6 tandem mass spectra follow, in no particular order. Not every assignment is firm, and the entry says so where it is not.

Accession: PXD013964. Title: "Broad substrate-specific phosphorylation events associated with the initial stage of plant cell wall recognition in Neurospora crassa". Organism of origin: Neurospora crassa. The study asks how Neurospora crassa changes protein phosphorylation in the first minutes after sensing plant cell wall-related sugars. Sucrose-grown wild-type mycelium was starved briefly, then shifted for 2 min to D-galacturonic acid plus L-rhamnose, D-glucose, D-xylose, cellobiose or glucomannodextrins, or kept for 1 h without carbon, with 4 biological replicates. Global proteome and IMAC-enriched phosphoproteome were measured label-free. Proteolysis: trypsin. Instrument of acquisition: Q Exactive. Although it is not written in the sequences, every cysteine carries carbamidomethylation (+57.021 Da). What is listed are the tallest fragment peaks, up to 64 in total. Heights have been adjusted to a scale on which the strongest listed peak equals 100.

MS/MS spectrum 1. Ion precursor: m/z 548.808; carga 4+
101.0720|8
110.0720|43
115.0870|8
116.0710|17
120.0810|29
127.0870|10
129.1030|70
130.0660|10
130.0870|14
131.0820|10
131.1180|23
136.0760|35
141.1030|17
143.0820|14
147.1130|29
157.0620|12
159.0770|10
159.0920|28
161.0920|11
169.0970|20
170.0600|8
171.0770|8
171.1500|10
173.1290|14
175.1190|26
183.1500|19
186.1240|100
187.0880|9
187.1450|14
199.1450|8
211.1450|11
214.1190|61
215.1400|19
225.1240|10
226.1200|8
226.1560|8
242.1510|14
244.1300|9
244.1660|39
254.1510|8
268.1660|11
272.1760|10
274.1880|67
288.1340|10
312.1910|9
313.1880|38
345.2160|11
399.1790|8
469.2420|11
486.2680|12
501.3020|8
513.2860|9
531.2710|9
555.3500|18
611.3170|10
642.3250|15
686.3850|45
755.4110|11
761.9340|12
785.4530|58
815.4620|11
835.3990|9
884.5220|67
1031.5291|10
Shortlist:
1) LQEWIEAGRIDPTKPITPK, good, 90%
Formula: C100H162N26O29 | Residues whose order the peaks leave open: L1-Q2, E3-I5, E6-K14, P15-I16
Peak identities: y(1)-H2O (129.1030); y(2) (244.1660); y(1) (147.1130); immonium W (159.0920); y(5) (555.3500); y(1)-NH3 (130.0870); b(2) (242.1510); y(14)²⁺ (761.9340); y(3) (345.2160); b(2)-NH3 (225.1240); immonium Q (101.0720); y(2)-H2O (226.1560)

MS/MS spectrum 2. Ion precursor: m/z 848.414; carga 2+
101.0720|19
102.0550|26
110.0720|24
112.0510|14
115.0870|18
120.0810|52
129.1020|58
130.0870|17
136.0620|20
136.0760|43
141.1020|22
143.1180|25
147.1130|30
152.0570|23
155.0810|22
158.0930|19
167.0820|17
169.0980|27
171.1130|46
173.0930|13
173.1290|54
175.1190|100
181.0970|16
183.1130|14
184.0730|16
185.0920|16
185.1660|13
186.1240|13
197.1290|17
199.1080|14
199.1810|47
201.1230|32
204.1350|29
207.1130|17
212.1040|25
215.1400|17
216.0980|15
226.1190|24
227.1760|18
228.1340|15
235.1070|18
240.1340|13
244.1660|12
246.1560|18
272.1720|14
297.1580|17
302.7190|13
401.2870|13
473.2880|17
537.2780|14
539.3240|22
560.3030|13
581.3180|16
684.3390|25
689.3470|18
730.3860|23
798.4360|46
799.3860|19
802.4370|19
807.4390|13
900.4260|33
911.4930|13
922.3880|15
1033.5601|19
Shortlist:
1) VALTDNS(+79.97)IIEENLGK, tentative, 55%
2) VALT(+79.97)DNSIIEENLGK, speculative, 30%
These differ only in where the modification sits.
Peak identities (top candidate): y(1)-H2O (129.1020); b(2) (171.1130); y(1) (147.1130); y(2) (204.1350); immonium E (102.0550); a(2) (143.1180); y(7) (802.4370); y(6) (689.3470); y(1)-NH3 (130.0870); y(2)-H2O (186.1240); y(5) (560.3030)

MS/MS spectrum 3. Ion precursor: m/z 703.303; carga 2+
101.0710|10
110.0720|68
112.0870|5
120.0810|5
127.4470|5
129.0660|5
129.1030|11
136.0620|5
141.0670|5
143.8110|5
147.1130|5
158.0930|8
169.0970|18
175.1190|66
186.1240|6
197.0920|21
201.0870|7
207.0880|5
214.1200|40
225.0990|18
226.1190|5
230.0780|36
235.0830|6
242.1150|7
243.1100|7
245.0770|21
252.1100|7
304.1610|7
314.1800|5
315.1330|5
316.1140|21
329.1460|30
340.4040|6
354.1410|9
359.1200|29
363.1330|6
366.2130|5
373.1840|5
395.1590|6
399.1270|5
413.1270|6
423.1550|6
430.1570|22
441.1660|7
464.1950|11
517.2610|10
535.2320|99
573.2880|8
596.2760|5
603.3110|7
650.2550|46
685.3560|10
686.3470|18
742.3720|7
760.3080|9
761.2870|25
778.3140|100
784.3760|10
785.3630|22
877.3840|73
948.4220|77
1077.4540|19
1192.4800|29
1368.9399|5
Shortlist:
1) VNDEAVQDACER, firm, 99%
Formula: C54H88N18O24S | Residues whose order the peaks leave open: V1-N2
Peak identities: y(6) (778.3140); y(4) (535.2320); y(8) (948.4220); y(7) (877.3840); y(1) (175.1190); y(5) (650.2550); b(2) (214.1200); internal ND (230.0780); b(3) (329.1460); internal NDE (359.1200); y(10) (1192.4800); y(6)-NH3 (761.2870); internal NDEA (430.1570); internal DE (245.0770); internal DEA (316.1140); b(2)-NH3 (197.0920); y(9) (1077.4540); y(3) (464.1950); immonium Q (101.0710); y(6)-H2O (760.3080); y(1)-NH3 (158.0930); internal EA (201.0870); y(2) (304.1610); b(4)-NH3 (441.1660); a(2) (186.1240); immonium R-NH3 (112.0870)

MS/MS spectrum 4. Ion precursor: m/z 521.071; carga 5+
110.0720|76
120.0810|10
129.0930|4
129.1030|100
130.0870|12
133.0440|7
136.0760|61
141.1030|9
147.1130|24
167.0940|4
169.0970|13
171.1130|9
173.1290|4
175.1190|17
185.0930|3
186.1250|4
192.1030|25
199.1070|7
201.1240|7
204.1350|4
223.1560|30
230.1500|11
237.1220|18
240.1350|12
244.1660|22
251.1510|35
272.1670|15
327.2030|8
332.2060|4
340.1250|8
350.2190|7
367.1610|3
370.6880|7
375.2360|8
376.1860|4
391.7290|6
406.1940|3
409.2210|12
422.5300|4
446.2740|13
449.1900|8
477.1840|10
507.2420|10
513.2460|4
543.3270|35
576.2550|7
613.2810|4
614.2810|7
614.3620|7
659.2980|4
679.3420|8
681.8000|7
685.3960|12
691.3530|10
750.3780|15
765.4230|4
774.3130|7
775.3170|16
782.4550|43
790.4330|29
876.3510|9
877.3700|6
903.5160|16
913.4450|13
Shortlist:
1) SDHHVTVDHAGHSIPTKPAAPASIR, good, 90%
Formula: C112H177N37O35 | Residues whose order the peaks leave open: S1-H3, T6-K17, S23-I24
Peak identities: immonium H (110.0720); y(8) (782.4550); y(5) (543.3270); y(1) (175.1190); y(5)²⁺ (272.1670); y(4) (446.2740); y(7) (685.3960); internal PAA (240.1350); b(4) (477.1840); b(3) (340.1250); a(4) (449.1900); internal PTK (327.2030); y(3) (375.2360); b(13)-H2O²⁺ (681.8000); y(6) (614.3620); b(5) (576.2550); y(8)²⁺ (391.7290); b(6)-H2O (659.2980); y(8)-NH3 (765.4230)

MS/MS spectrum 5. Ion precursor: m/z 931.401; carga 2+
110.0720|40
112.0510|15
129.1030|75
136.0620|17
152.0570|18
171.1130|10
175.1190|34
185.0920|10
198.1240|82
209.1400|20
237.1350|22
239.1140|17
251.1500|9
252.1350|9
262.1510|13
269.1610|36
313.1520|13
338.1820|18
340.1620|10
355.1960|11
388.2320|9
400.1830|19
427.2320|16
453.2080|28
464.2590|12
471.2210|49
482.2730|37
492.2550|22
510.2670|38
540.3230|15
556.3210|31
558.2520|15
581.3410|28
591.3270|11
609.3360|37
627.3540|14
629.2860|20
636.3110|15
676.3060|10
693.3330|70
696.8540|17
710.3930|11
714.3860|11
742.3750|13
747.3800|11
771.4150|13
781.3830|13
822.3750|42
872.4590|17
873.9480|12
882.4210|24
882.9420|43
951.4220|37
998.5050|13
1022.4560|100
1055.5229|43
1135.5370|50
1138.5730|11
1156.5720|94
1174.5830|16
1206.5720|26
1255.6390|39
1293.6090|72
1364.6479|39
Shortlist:
1) SDS(+79.97)KASAIAEEGPNYSR, fair, 80%
2) S(+79.97)DSKASAIAEEGPNYSR, speculative, 20%
These differ only in where the modification sits.
Peak identities (top candidate): y(9) (1022.4560); y(12) (1293.6090); y(6) (693.3330); y(10) (1135.5370); b(5)-H3PO4 (471.2210); y(7) (822.3750); y(13) (1364.6479); y(8) (951.4220); y(1) (175.1190); y(11) (1206.5720); precursor-H3PO4²⁺ (882.4210); b(7)-H3PO4 (629.2860); b(4)-H3PO4 (400.1830); y(5) (636.3110); b(6)-H3PO4 (558.2520); y(2) (262.1510); b(8)-H3PO4 (742.3750); y(15)-H3PO4²⁺ (781.3830); y(6)-NH3 (676.3060)

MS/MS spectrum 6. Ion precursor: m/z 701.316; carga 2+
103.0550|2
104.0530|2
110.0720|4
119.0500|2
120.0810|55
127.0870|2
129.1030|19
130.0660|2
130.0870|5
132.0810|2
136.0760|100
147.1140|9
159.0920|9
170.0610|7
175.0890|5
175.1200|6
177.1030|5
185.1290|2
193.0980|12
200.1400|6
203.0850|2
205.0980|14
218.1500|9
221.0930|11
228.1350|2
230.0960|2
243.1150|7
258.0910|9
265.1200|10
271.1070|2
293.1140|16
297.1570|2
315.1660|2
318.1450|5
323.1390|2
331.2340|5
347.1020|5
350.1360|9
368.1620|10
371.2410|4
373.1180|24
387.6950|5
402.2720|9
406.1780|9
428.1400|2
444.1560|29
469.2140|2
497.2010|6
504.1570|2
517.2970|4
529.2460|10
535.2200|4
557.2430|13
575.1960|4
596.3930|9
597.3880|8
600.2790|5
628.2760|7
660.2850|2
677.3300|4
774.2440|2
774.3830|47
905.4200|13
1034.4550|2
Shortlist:
1) FGYEMPCDALAK, firm, 99%
Formula: C62H92N14O19S2 | Residues whose order the peaks leave open: F1-G2
Peak identities: immonium Y (136.0760); immonium F (120.0810); y(7) (774.3830); internal PCDA (444.1560); internal PCD (373.1180); y(1)-H2O (129.1030); internal YE (293.1140); b(2) (205.0980); y(8) (905.4200); internal PCDAL (557.2430); internal GY-CO (193.0980); internal GY (221.0930); b(3) (368.1620); internal YE-CO (265.1200); y(2) (218.1500); internal PC (258.0910); y(1) (147.1140); internal GYE (350.1360); y(4) (402.2720); internal PCDALA (628.2760); b(4) (497.2010); y(2)-H2O (200.1400); y(7)²⁺ (387.6950); a(2) (177.1030); y(3) (331.2340); y(1)-NH3 (130.0870); internal CDA (347.1020); y(6) (677.3300); y(5) (517.2970); internal PC-CO (230.0960); y(9) (1034.4550); internal MPCD (504.1570); internal AL (185.1290); immonium M (104.0530)